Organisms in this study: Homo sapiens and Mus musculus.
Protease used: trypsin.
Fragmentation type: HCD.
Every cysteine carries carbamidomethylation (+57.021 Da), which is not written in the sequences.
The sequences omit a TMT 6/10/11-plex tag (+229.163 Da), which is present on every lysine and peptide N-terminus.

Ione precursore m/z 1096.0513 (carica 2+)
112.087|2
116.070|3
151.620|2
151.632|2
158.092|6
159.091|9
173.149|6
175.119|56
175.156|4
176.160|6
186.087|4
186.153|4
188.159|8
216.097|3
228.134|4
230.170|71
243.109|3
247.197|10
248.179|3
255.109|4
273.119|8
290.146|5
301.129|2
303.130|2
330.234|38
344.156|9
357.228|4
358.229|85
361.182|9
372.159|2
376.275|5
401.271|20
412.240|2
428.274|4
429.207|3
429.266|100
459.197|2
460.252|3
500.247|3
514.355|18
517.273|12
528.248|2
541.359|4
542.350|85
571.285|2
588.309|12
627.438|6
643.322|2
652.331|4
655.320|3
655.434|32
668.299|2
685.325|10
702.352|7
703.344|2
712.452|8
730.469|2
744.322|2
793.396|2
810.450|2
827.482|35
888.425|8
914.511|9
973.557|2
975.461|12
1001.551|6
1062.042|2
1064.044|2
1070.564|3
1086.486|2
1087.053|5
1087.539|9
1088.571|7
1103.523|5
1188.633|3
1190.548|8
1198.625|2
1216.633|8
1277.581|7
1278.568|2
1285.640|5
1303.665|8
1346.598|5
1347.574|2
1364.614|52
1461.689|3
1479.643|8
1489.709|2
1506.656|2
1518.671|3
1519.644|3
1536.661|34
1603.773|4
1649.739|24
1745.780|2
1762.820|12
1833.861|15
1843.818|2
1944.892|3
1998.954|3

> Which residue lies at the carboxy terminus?
Arginine (R).

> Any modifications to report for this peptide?
None.

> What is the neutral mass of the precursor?
First m/z − 1.00728, then × 2: 2190.088 Da.

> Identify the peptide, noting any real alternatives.
  QALLGDSSSQSWNAGVADR (confident)

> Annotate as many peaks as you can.
Imm-R-NH3 = 112.087, y1-NH3 = 158.092, Imm-W = 159.091, y1 = 175.119, int(NA) = 186.087, int(SQ) = 216.097, int(AGV) = 228.134, whole tag = 230.170, int(NAG) = 243.109, y2-NH3 = 273.119, y2 = 290.146, int(WN) = 301.129, int(SSQ) = 303.130, a1 = 330.234, y3-NH3 = 344.156, b1 = 358.229, y3 = 361.182, a2 = 401.271, b2-NH3 = 412.240, b2 = 429.266, int(SWNA) = 459.197, y4 = 460.252, y5-NH3 = 500.247, a3 = 514.355, y5 = 517.273, b3 = 542.350, y6-NH3 = 571.285, y6 = 588.309, a4 = 627.438, b4 = 655.434, y7-NH3 = 685.325, y7 = 702.352, b5 = 712.452, b6-NH3 = 810.450, b6 = 827.482, y8 = 888.425, b7 = 914.511, y9 = 975.461, b8 = 1001.551, b9-H2O = 1070.564, y10-NH3 = 1086.486, prec-H2O 2+ = 1087.053, prec-NH3 2+ = 1087.539, b9 = 1088.571, y10 = 1103.523, a10 = 1188.633, y11 = 1190.548, b10-H2O = 1198.625, b10 = 1216.633, y12 = 1277.581, b11-H2O = 1285.640, b11 = 1303.665, y13-H2O = 1346.598, y13-NH3 = 1347.574, y13 = 1364.614, y14 = 1479.643, y15-H2O = 1518.671, y15-NH3 = 1519.644, y15 = 1536.661, b13 = 1603.773, y16 = 1649.739, y17-NH3 = 1745.780, y17 = 1762.820, y18 = 1833.861, b18-H2O = 1998.954

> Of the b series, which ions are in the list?
b1, b2, b3, b4, b5, b6, b7, b8, b9, b10, b11 and b13.

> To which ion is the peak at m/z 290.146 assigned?
Identity of m/z 290.146: y2 - the last 2 residues (DR), charge 1+.

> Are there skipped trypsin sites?
None were missed.

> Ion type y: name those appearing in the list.
y1, y2, y3, y4, y5, y6, y7, y8, y9, y10, y11, y12, y13, y14, y15, y16, y17 and y18.